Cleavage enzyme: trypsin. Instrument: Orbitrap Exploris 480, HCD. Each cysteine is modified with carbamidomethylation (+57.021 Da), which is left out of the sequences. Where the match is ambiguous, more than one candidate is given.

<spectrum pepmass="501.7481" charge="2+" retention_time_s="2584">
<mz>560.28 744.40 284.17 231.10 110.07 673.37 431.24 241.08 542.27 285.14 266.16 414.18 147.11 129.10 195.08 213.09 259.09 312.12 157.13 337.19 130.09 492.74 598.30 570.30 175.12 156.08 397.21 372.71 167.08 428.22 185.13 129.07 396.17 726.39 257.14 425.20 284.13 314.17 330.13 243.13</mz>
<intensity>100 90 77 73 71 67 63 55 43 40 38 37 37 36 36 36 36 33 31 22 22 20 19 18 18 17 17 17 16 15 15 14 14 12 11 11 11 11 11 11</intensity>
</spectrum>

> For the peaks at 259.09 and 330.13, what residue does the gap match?
The residue matching the gap of 71.04 is alanine (A), residue mass 71.04.

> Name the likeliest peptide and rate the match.
EEALEFHK - 0.99

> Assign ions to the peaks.
  110.07 imm. H
  129.10 y1-18
  130.09 y1-17
  147.11 y1
  157.13 internal AL-28
  185.13 internal AL
  231.10 a2
  241.08 b2-18
  243.13 internal LE
  257.14 internal FH-28
  259.09 b2
  266.16 y2-18
  284.17 y2
  285.14 internal FH
  312.12 b3-18
  314.17 internal EAL
  330.13 b3
  337.19 y5^2
  372.71 y6^2
  396.17 internal EFH-18
  414.18 internal EFH
  425.20 b4-18
  428.22 y7-18^2
  431.24 y3
  492.74 precursor-18^2
  542.27 y4-18
  560.28 y4
  673.37 y5
  726.39 y6-18
  744.40 y6

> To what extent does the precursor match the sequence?
We calculate m/z 501.7482, so the error is -0.2 ppm.

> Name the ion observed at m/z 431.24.
For m/z 431.24, the assignment is y3: the last 3 residues (FHK), charge 1+.

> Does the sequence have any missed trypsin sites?
None.

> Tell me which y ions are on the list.
y1, y2, y3, y4, y5 and y6.